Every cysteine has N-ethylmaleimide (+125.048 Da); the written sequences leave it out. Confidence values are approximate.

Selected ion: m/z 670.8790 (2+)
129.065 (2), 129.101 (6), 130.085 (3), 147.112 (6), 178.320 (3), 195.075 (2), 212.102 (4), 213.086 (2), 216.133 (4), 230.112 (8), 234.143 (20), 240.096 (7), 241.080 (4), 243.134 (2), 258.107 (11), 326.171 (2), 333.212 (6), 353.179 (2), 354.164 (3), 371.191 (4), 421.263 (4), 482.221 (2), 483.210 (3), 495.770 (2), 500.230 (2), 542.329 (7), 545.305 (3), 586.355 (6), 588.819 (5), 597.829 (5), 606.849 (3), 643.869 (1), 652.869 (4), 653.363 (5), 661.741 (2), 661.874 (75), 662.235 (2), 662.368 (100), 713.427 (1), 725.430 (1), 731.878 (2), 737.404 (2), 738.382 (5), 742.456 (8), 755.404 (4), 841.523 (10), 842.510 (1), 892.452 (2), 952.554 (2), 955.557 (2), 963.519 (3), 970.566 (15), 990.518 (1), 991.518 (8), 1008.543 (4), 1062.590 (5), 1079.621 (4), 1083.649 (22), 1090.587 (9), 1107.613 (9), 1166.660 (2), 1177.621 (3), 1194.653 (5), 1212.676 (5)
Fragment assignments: 129.10 [y1-H2O] | 130.09 [y1-NH3] | 147.11 [y1] | 216.13 [y2-H2O] | 230.11 [a2] | 234.14 [y2] | 240.10 [b2-H2O] | 241.08 [b2-NH3] | 243.13 [int EI] | 258.11 [b2] | 333.21 [y3] | 353.18 [b3-H2O] | 354.16 [b3-NH3] | 371.19 [b3] | 421.26 [y8²⁺] | 482.22 [b4-H2O] | 483.21 [b4-NH3] | 495.77 [b9-H2O²⁺] | 500.23 [b4] | 542.33 [y10²⁺] | 545.31 [b10-H2O²⁺] | 586.36 [y6] | 588.82 [b11-H2O²⁺] | 597.83 [b11²⁺] | 606.85 [y11²⁺] | 661.87 [prec-H2O²⁺] | 662.37 [prec-NH3²⁺] | 725.43 [y7-NH3] | 738.38 [b6-NH3] | 742.46 [y7] | 755.40 [b6] | 841.52 [y8] | 892.45 [b8-NH3] | 952.55 [y9-H2O] | 970.57 [y9] | 991.52 [b9-NH3] | 1008.54 [b9] | 1079.62 [a10] | 1083.65 [y10] | 1090.59 [b10-NH3] | 1107.61 [b10] | 1177.62 [b11-NH3] | 1194.65 [b11] | 1212.68 [y11]
Call: QEIEVRPGVVSK
Reliability: 99%
Calculated mass: 1339.7460 Da; Error: -1.9 ppm; Bond coverage: 9 of 11; Observed mass: 1339.743 Da; Termini: one end was not made by the enzyme

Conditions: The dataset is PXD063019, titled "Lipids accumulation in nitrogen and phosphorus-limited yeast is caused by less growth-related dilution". Organisms in this study: Yarrowia lipolytica and Rhodotorula toruloides. Sample conditions: strain: IFO0880; material: cells; method: label-free data-dependent acquisition, Orbitrap Fusion Lumos. The digesting enzyme was trypsin. Fragmentation type: HCD.